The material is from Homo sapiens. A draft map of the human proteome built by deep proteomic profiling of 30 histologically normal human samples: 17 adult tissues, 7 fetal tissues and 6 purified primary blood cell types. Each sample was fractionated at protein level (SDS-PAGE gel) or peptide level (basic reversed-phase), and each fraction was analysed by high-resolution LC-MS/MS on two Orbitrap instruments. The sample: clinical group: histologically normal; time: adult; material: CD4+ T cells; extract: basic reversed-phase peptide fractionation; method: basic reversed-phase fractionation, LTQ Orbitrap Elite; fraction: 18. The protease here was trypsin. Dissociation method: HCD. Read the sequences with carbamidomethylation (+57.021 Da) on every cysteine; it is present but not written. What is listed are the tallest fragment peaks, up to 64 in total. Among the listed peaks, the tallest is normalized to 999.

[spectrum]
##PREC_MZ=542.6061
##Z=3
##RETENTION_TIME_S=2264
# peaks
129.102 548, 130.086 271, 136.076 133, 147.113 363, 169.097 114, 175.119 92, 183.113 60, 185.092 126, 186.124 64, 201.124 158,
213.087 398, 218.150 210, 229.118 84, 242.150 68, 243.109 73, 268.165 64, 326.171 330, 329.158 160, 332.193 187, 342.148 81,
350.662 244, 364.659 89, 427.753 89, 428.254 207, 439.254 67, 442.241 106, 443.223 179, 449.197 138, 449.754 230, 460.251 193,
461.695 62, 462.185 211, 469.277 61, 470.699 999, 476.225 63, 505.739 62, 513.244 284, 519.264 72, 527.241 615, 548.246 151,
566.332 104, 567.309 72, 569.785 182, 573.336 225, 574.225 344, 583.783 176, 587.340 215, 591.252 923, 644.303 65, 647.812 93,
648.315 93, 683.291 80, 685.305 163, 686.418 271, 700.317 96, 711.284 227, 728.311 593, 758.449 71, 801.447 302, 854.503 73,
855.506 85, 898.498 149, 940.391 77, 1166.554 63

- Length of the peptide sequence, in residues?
  Residue count: 13.

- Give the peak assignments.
  * 147.113 = y1 +K
* 218.150 = y2 +A
* 332.193 = y3 +N
* 460.251 = y4 +Q
* 573.336 = y5 +I
* 686.418 = y6 +L
* 801.447 = y7 +D
* 898.498 = y8 +P
* 449.754 = y8²⁺
* 476.225 = b3 +(carb)-FRE
* 591.252 = b4 +D
* 728.311 = b5 +H
* 364.659 = b5²⁺
* 940.391 = b7 +PD
* 470.699 = b7²⁺
* 527.241 = b8²⁺ +L
* 1166.554 = b9 +I
* 583.783 = b9²⁺
* 647.812 = b10²⁺ +Q
* 129.102 = y1-H2O
* 130.086 = y1-NH3
* 201.124 = y2-NH3
* 442.241 = y4-H2O
* 443.223 = y4-NH3
* 574.225 = b4-NH3
* 711.284 = b5-NH3
* 461.695 = b7-H2O²⁺
* 462.185 = b7-NH3²⁺
* 700.317 = a5
* 185.092 = int PD-CO
* 213.087 = int PD
* 229.118 = int DL
* 242.150 = int IQ
* 243.109 = int QN
* 326.171 = int PDL
* 439.254 = int PDLI
* 469.277 = int LIQN
* 648.315 = b10²⁺ M+1

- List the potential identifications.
  (carb)-FREDHPDLIQNAK
Chance of being right: 99%